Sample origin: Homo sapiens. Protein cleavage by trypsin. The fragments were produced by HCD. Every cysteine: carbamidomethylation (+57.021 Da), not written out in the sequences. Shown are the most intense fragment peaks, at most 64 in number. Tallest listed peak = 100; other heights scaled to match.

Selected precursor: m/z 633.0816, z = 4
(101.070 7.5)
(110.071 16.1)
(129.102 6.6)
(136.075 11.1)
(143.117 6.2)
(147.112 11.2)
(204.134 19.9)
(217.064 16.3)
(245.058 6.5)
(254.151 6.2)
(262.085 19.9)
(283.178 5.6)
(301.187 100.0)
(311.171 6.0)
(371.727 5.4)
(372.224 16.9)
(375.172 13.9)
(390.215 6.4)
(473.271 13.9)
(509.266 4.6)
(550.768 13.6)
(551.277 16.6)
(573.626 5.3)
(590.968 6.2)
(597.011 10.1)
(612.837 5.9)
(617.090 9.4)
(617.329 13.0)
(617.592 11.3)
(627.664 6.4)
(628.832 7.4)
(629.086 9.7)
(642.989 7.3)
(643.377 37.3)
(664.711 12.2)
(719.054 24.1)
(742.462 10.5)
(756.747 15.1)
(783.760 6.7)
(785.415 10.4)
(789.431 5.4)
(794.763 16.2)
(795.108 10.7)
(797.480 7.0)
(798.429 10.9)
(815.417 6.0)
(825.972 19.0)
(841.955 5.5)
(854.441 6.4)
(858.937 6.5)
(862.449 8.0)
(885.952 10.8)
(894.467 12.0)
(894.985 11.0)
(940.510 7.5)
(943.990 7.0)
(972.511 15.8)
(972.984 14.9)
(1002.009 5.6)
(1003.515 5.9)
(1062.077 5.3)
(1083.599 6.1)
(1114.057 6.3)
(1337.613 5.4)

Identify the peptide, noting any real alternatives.
M[+15.9949]NLYGFHGGQRVGPVSAVGLTAPGK (0.99)

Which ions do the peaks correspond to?
  101.070 immonium Q
  110.071 immonium H
  129.102 y1-H2O
  136.075 immonium Y
  147.112 y1
  204.134 y2
  245.058 b2-NH3
  254.151 int. VGP
  262.085 b2
  283.178 y3-H2O
  301.187 y3
  311.171 b3-CH4SO
  371.727 y8++
  372.224 y4
  375.172 b3
  473.271 y5
  628.832 precursor-NH3++++
  629.086 precursor-NH3++++ M+1
  643.377 y7
  719.054 y22+++
  756.747 y23+++
  794.763 y24+++
  825.972 y18++

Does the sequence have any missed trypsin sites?
1 left uncut: after R11.

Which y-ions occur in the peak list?
y1, y2, y3, y4, y5, y7, y8, y18, y22, y23 and y24.

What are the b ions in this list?
b2 and b3.

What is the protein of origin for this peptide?
Tenascin-X (TNXB, P22105), residues 2260 to 2284.